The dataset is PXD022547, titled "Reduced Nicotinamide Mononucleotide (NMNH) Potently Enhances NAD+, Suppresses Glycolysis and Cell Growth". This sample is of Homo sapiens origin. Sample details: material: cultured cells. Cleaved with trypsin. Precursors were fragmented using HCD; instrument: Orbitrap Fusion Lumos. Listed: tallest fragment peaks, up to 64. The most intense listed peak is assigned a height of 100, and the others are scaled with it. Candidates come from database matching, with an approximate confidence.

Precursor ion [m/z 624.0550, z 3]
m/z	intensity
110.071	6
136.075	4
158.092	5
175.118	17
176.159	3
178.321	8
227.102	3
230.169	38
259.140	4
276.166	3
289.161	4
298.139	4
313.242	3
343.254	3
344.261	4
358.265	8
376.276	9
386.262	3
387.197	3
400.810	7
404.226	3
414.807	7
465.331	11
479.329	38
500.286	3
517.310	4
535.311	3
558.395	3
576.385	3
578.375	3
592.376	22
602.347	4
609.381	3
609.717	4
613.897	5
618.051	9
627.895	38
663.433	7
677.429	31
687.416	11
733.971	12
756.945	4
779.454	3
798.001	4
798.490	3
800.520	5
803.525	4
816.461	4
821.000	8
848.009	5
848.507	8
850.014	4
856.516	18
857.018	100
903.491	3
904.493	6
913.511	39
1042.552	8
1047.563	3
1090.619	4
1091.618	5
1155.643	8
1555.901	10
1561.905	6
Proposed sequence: [TMT6plex]-KK[TMT6plex]IEPEAVLQTR - 98%
PTMs: a TMT 6/10/11-plex tag on the N-terminus and a TMT 6/10/11-plex tag on K2; Precursor error: -1.2 ppm; Intensity explained: 53%; Bond coverage: 11 of 11; Taxon: Homo sapiens; Measured neutral mass: 1869.143 Da; Order not fixed by the main ion series: none
Assigned peaks: 913.511: y8; 479.329: b4 2+; 627.895: b7 2+; 230.169: tag ion; 677.429: b8 2+; 592.376: b6 2+; 175.118: y1; 733.971: b9 2+; 687.416: y6; 618.051: prec-H2O 3+; 358.265: b1; 1042.552: y9; 1155.643: y10; 414.807: b3 2+; 158.092: y1-NH3; 798.001: b10 2+; 298.139: int(PEA); 517.310: y4; 259.140: y2-NH3; 756.945: y11 2+; 816.461: y7; 276.166: y2; 404.226: y3; 500.286: y4-NH3; 227.102: int(EP); 387.197: y3-NH3